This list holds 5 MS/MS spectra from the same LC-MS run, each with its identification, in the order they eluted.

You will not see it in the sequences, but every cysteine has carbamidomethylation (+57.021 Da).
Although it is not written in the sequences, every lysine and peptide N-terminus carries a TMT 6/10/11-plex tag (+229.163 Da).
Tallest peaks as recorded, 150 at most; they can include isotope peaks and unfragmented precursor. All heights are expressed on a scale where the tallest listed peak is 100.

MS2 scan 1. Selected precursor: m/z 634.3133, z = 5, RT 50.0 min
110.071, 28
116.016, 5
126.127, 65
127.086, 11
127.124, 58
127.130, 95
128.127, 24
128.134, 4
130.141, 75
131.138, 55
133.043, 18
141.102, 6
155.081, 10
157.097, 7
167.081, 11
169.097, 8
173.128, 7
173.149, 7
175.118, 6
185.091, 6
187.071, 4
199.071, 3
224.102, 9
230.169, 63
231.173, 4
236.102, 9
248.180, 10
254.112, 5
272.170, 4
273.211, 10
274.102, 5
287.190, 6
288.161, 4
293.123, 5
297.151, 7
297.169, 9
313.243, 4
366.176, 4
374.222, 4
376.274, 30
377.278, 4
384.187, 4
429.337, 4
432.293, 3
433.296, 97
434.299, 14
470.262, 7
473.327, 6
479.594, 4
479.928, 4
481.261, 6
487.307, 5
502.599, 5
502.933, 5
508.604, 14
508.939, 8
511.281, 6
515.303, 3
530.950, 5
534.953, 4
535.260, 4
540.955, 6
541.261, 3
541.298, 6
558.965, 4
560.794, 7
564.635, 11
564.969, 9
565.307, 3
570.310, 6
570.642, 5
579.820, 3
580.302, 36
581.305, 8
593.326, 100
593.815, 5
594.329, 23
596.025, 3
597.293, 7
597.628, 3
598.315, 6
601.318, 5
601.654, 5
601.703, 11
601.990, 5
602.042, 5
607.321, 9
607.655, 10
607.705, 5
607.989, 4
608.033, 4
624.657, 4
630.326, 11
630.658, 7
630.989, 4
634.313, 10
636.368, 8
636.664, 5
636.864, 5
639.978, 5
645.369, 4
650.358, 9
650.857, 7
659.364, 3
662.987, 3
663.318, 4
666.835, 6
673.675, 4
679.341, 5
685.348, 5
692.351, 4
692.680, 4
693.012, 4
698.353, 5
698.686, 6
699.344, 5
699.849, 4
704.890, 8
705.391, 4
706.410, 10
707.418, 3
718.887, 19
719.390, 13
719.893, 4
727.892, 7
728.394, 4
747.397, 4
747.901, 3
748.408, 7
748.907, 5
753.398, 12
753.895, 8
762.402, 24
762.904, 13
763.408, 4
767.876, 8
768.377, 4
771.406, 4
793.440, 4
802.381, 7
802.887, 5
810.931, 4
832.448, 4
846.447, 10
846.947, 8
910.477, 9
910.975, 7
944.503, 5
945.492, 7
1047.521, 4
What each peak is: y1 at 376.27, y2 at 433.30, y3 at 593.33, y3²⁺ at 297.17, y4 at 706.41, y5 at 793.44, b1 at 287.19, b2 at 374.22, b3 at 511.28, b10²⁺ at 699.34, b11²⁺ at 767.88, b12³⁺ at 541.26, b14³⁺ at 597.29, b15³⁺ at 639.98, b4-H3PO4 at 580.30, b7-H3PO4²⁺ at 481.26, b9-H3PO4²⁺ at 593.82, b10-H3PO4²⁺ at 650.36, b11-H3PO4²⁺ at 718.89, b12-H3PO4²⁺ at 762.40, b12-H2O²⁺ at 802.38, b13-H3PO4²⁺ at 810.93, b14-H3PO4²⁺ at 846.45, b15-H3PO4²⁺ at 910.48, precursor⁵⁺ at 634.31, GP-CO internal at 127.09, PA-CO internal at 141.10, GP internal at 155.08, SP-CO internal at 157.10, SP-H2O internal at 167.08, PA internal at 169.10, SP internal at 185.09, EG internal at 187.07, SEG internal at 274.10, SPAQ internal at 384.19, Imm-H at 110.07, Imm-C(cam) at 133.04, whole tag at 230.17, reporter at 126.13, reporter at 127.12, reporter at 127.13, reporter at 128.13, reporter at 128.13, reporter at 130.14, reporter at 131.14, whole tag 13C at 231.17, y1 13C at 377.28, y2 13C at 434.30, b4-H3PO4 13C at 581.31, y3 13C at 594.33, b14³⁺ 13C at 597.63, b10-H3PO4²⁺ 13C at 650.86, b10²⁺ 13C at 699.85, y4 13C at 707.42, b11-H3PO4²⁺ 13C at 719.39, b11-H3PO4²⁺ 13C2 at 719.89, b12-H3PO4²⁺ 13C at 762.90, b12-H3PO4²⁺ 13C2 at 763.41, b11²⁺ 13C at 768.38, b12-H2O²⁺ 13C at 802.89, b14-H3PO4²⁺ 13C at 846.95, b15-H3PO4²⁺ 13C at 910.98
Candidate sequences:
1. GSHS(ph)PQRPQLHSPAQSEGPSSLCGK, 99%
Explained intensity: 69% | Protein's organism: Homo sapiens

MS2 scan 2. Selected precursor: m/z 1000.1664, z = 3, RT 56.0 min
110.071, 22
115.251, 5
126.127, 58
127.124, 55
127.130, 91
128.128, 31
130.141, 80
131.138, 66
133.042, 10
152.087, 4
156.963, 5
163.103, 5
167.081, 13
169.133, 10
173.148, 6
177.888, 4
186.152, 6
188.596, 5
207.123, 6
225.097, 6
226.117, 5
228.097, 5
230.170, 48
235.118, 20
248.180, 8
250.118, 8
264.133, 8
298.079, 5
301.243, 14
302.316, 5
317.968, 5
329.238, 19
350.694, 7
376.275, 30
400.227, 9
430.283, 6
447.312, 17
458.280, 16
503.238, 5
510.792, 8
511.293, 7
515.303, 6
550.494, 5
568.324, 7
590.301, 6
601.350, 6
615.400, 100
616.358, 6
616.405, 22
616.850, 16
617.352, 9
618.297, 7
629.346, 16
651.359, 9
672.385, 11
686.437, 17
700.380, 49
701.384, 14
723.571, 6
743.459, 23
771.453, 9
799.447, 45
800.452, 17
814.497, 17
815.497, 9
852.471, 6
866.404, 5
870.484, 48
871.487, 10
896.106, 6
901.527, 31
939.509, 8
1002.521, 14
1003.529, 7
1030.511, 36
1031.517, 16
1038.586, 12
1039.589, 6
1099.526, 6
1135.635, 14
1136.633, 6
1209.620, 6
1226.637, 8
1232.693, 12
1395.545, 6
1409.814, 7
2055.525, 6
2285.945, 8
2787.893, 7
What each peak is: y1 at 376.28, y2 at 447.31, y4 at 615.40, y5 at 686.44, y6 at 743.46, y7 at 814.50, y8 at 901.53, y9 at 1038.59, y10 at 1135.64, y10²⁺ at 568.32, y11 at 1232.69, y11²⁺ at 616.85, b1 at 329.24, b2 at 458.28, b3 at 515.30, b4 at 629.35, b5 at 700.38, b6 at 799.45, b7 at 870.48, b8 at 1030.51, b10 at 1226.64, y9-H2O²⁺ at 510.79, y12-H3PO4²⁺ at 651.36, b7-H2O at 852.47, b10-NH3 at 1209.62, a1 at 301.24, a2 at 430.28, a4 at 601.35, a5 at 672.39, a6 at 771.45, a8 at 1002.52, PH-CO internal at 207.12, HS internal at 225.10, GAP internal at 226.12, PH internal at 235.12, Imm-H at 110.07, Imm-C(cam) at 133.04, whole tag at 230.17, reporter at 126.13, reporter at 127.12, reporter at 127.13, reporter at 128.13, reporter at 130.14, reporter at 131.14, y9-H2O²⁺ 13C at 511.29, y4 13C at 616.41, y11²⁺ 13C at 617.35, b5 13C at 701.38, b6 13C at 800.45, y7 13C at 815.50, b7 13C at 871.49, a8 13C at 1003.53, b8 13C at 1031.52, y9 13C at 1039.59, y10 13C at 1136.63
Candidate sequences:
1. VEGNAVACPVSSAQS(ph)PPHSAGAPAAK, 95%
Explained intensity: 85% | Protein's organism: Homo sapiens

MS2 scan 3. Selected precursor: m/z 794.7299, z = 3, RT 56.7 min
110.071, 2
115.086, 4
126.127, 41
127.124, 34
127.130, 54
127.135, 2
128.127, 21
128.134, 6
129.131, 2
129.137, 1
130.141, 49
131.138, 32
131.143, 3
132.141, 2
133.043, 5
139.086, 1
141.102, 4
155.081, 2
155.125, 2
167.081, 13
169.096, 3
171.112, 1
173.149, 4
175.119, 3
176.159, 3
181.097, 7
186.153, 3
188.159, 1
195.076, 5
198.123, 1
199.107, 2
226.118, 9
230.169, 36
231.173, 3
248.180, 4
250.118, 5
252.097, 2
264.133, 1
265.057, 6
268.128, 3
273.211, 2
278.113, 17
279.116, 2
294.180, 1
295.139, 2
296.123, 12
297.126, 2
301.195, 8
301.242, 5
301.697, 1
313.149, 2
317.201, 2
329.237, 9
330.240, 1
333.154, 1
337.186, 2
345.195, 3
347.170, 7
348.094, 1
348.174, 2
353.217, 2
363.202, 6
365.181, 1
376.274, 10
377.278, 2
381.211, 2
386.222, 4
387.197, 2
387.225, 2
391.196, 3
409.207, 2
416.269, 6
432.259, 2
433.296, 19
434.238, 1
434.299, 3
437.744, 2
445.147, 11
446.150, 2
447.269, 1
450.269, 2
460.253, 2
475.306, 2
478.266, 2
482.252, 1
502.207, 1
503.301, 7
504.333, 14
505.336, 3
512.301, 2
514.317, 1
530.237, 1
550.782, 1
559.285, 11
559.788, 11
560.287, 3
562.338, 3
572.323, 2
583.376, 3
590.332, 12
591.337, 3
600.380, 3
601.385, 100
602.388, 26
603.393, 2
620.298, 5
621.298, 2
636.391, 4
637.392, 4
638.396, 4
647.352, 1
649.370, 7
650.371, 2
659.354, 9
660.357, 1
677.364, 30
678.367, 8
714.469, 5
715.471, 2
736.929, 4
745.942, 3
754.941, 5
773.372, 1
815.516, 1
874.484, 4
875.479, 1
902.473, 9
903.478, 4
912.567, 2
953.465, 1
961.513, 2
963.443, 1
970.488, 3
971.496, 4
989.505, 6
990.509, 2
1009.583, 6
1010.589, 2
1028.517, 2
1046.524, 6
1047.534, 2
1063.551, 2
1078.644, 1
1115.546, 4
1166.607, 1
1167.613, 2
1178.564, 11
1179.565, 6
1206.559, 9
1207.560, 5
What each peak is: y1 at 376.27, y2 at 433.30, y3 at 504.33, y4 at 601.39, y4²⁺ at 301.20, y5 at 714.47, y6 at 815.52, y7 at 912.57, b1 at 329.24, b2 at 416.27, b3 at 503.30, b4 at 590.33, b5 at 677.36, b7 at 902.47, b8 at 989.51, b9 at 1046.52, b10 at 1206.56, y4-H2O at 583.38, y9-H3PO4 at 1078.64, b4-H2O at 572.32, b5-H2O at 659.35, b8-H2O at 971.50, b9-H2O at 1028.52, a1 at 301.24, a3 at 475.31, a4 at 562.34, a5 at 649.37, a7 at 874.48, a8 at 961.51, a10 at 1178.56, PA-CO internal at 141.10, PA internal at 169.10, PT-CO internal at 171.11, PT-H2O internal at 181.10, PQ-CO internal at 198.12, PT internal at 199.11, PQ internal at 226.12, PS(ph) internal at 265.06, SPQ-H2O internal at 295.14, SPQ internal at 313.15, Imm-C(cam) at 133.04, whole tag at 230.17, reporter at 126.13, reporter at 127.12, reporter at 127.13, reporter at 127.14, reporter at 128.13, reporter at 128.13, reporter at 129.13, reporter at 129.14, reporter at 130.14, reporter at 131.14, reporter at 131.14, reporter 13C at 132.14, whole tag 13C at 231.17, y4²⁺ 13C at 301.70, b1 13C at 330.24, y1 13C at 377.28, y2 13C at 434.30, y3 13C at 505.34, b4 13C at 591.34, y4 13C at 602.39, y4 13C2 at 603.39, a5 13C at 650.37, b5-H2O 13C at 660.36, b5 13C at 678.37, y5 13C at 715.47, b7 13C at 903.48, b8 13C at 990.51, b9 13C at 1047.53, a10 13C at 1179.57, b10 13C at 1207.56
Candidate sequences:
1. VSSSSPQSGCPS(ph)PTIPAGK, 98%
Explained intensity: 74% | Protein's organism: Homo sapiens

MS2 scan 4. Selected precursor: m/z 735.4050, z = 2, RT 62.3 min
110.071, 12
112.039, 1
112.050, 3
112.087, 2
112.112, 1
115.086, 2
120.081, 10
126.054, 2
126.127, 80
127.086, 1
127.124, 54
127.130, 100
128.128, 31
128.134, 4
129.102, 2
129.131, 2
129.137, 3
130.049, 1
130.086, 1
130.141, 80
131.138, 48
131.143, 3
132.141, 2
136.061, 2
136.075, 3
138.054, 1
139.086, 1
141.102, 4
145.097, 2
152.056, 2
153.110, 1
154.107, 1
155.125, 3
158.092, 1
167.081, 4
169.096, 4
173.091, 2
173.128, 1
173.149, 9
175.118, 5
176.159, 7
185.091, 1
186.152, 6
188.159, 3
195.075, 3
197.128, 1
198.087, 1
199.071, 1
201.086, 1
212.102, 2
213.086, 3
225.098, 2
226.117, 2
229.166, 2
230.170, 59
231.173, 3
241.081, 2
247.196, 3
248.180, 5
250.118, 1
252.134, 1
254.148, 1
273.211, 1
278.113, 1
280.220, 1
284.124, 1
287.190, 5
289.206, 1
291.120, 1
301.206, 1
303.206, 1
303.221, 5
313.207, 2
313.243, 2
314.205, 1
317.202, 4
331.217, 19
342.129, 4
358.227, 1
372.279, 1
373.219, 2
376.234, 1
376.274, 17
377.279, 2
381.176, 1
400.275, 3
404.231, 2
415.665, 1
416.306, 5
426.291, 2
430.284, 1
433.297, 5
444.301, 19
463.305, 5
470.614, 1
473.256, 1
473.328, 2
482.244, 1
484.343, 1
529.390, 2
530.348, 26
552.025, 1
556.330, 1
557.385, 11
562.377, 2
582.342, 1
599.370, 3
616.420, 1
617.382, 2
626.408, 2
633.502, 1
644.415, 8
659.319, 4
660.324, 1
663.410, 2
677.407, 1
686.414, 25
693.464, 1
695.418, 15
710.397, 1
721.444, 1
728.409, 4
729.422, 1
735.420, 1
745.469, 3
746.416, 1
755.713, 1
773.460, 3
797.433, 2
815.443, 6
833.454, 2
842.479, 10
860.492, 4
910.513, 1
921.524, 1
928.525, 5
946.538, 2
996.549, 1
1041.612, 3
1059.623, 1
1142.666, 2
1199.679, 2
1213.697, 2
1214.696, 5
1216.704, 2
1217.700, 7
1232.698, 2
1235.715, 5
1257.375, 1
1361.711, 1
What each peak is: y1 at 376.27, y2 at 433.30, y3 at 530.35, b1 at 331.22, b2 at 444.30, b3 at 557.39, b4 at 644.42, b5 at 773.46, y4-H3PO4 at 599.37, y5-H3PO4 at 728.41, y6-H3PO4 at 815.44, y7-H3PO4 at 928.53, y8-H3PO4 at 1041.61, b2-H2O at 426.29, b4-H2O at 626.41, b6-H3PO4 at 842.48, b8-H3PO4 at 996.55, a1 at 303.22, a2 at 416.31, a3 at 529.39, a4 at 616.42, a5 at 745.47, precursor-H3PO4²⁺ at 686.41, LLS internal at 314.21, whole tag at 230.17, reporter at 126.13, reporter at 127.12, reporter at 127.13, reporter at 128.13, reporter at 128.13, reporter at 129.13, reporter at 129.14, reporter at 130.14, reporter at 131.14, reporter at 131.14, reporter 13C at 132.14, whole tag 13C at 231.17, y1 13C at 377.28
Candidate sequences:
1. TLLSES(ph)PGK, 99%
Explained intensity: 72% | Protein's organism: Homo sapiens

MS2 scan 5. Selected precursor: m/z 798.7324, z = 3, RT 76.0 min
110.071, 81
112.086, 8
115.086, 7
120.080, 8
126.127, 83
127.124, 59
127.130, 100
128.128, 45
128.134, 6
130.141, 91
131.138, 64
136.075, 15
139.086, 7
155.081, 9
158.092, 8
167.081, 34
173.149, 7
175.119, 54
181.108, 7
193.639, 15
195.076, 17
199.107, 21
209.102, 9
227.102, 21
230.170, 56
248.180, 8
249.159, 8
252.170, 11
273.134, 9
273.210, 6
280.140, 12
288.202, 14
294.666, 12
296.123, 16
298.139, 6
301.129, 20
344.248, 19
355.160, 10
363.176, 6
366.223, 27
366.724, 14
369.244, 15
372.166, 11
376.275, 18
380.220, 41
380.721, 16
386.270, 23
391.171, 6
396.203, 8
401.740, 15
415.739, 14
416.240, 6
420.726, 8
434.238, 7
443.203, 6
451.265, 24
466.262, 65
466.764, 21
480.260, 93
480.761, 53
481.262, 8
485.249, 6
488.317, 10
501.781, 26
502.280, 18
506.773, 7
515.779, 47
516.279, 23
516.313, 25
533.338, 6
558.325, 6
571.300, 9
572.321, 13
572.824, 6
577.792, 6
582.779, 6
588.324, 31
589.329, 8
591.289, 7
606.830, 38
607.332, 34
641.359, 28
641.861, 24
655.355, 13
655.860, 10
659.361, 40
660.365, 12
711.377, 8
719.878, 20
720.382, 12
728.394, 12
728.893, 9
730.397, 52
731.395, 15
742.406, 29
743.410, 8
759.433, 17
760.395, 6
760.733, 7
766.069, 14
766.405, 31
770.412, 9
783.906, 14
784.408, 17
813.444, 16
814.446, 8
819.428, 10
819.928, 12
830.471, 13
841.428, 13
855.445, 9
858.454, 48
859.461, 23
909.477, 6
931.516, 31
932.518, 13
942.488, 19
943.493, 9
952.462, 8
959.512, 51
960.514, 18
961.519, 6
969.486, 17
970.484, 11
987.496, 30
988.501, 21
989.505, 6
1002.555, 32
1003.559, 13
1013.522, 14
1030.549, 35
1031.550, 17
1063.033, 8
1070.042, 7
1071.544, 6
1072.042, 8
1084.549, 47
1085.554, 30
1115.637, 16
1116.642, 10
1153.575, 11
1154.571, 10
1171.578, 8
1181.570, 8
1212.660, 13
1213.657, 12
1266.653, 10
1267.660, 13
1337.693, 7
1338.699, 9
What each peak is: y1 at 175.12, y2 at 288.20, y3 at 451.27, y4 at 588.32, y4²⁺ at 294.67, y5 at 659.36, y6 at 730.40, y7 at 858.45, y8 at 987.50, y9 at 1084.55, b1 at 386.27, b1²⁺ at 193.64, b2 at 533.34, b4 at 759.43, b4²⁺ at 380.22, b5 at 830.47, b5²⁺ at 415.74, b6 at 959.51, b6²⁺ at 480.26, b7 at 1030.55, b7²⁺ at 515.78, b8²⁺ at 572.32, y1-NH3 at 158.09, y3-NH3 at 434.24, y4-NH3 at 571.30, y7-NH3 at 841.43, y8-H2O at 969.49, y8-H2O²⁺ at 485.25, y10-H3PO4 at 1153.58, y11-H3PO4 at 1266.65, y12-H3PO4 at 1337.69, b2-NH3 at 516.31, b4-NH3 at 742.41, b5-NH3 at 813.44, b6-NH3 at 942.49, b7-NH3 at 1013.52, b7-H2O²⁺ at 506.77, b9-H3PO4 at 1212.66, b9-H3PO4²⁺ at 606.83, b10-H3PO4²⁺ at 655.36, b11-H3PO4²⁺ at 719.88, b12-H3PO4²⁺ at 783.91, b13-H3PO4²⁺ at 819.43, a6 at 931.52, a7 at 1002.56, precursor-H3PO4³⁺ at 766.07, AH-CO internal at 181.11, PE-CO internal at 199.11, AH internal at 209.10, PE internal at 227.10, HY-CO internal at 273.13, AAH internal at 280.14, PEA internal at 298.14, HY internal at 301.13, PEQ internal at 355.16, AHY internal at 372.17, AAHY internal at 443.20, Imm-H at 110.07, Imm-R-NH3 at 112.09, Imm-F at 120.08, Imm-Y at 136.08, whole tag at 230.17, reporter at 126.13, reporter at 127.12, reporter at 127.13, reporter at 128.13, reporter at 128.13, reporter at 130.14, reporter at 131.14, b4²⁺ 13C at 380.72, b5²⁺ 13C at 416.24, b6²⁺ 13C at 480.76, b6²⁺ 13C2 at 481.26, b7²⁺ 13C at 516.28, b8²⁺ 13C at 572.82, y4 13C at 589.33, b9-H3PO4²⁺ 13C at 607.33, b10-H3PO4²⁺ 13C at 655.86, y5 13C at 660.37, b11-H3PO4²⁺ 13C at 720.38, y6 13C at 731.40, b4-NH3 13C at 743.41, precursor-H3PO4³⁺ 13C at 766.41, b12-H3PO4²⁺ 13C at 784.41, b5-NH3 13C at 814.45, b13-H3PO4²⁺ 13C at 819.93, y7 13C at 859.46, a6 13C at 932.52, b6-NH3 13C at 943.49, b6 13C at 960.51, b6 13C2 at 961.52, y8-H2O 13C at 970.48, y8 13C at 988.50, y8 13C2 at 989.51, a7 13C at 1003.56, b7 13C at 1031.55, y9 13C at 1085.55, y10-H3PO4 13C at 1154.57, b9-H3PO4 13C at 1213.66, y11-H3PO4 13C at 1267.66, y12-H3PO4 13C at 1338.70
Candidate sequences:
1. RFPEAEALS(ph)PEQAAHYLR, 99%
Explained intensity: 79% | Protein's organism: Homo sapiens

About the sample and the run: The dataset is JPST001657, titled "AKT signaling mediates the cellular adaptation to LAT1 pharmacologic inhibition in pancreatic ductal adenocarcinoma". Taxonomy: Homo sapiens. The study asks how pancreatic cancer cells adapt to pharmacologic inhibition of the amino acid transporter LAT1. MIA PaCa-2 cells were treated with the LAT1 inhibitor JPH203, and a second experiment combined it with the AKT inhibitor MK-2206. Each experiment is one TMT-multiplexed set: the phosphoproteomics set was enriched by IMAC and run as several fractions, and the combination set was run as two runs. Digestion enzyme: trypsin. The peptides were measured on Q Exactive.